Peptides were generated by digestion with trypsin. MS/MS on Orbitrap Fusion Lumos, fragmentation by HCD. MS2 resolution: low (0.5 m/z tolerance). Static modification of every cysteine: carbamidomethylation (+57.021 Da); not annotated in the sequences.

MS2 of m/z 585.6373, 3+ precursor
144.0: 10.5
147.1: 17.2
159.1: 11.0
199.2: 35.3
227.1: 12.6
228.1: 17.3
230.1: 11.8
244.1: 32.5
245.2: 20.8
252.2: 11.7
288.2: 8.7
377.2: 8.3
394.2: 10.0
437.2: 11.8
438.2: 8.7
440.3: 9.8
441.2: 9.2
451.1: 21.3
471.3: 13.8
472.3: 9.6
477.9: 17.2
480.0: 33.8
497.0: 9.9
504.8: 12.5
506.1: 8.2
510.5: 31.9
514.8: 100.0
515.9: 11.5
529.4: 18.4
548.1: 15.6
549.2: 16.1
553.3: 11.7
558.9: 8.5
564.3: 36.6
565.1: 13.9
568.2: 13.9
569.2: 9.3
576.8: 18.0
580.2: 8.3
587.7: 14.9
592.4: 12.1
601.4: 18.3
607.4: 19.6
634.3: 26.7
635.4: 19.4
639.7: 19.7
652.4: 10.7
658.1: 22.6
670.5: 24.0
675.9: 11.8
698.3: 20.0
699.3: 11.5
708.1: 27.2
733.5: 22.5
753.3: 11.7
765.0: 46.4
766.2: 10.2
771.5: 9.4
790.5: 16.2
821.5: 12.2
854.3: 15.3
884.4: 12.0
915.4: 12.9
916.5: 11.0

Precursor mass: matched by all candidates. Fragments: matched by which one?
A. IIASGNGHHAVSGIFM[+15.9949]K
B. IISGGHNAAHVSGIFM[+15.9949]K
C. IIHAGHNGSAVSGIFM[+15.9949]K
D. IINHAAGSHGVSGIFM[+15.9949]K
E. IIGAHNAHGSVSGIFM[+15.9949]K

Final answer: D, IINHAAGSHGVSGIFM[+15.9949]K.

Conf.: very strong, 99%
Annotated peaks: y(1)+ (147.1) | a(2)+ (199.2) | b(2)+ (227.1) | b(9)++ (451.1) | b(10)++ (480.0) | y(15)+++ (510.5) | b(11)++ (529.4) | b(5)+ (549.2) | y(11)++ (568.2) | b(13)++ (601.4) | b(14)++ (658.1) | y(6)+ (698.3) | y(6)+ isotope (699.3) | y(14)++ (708.1) | y(15)++ (765.0) | y(16)++ (821.5) | y(8)+ (854.3)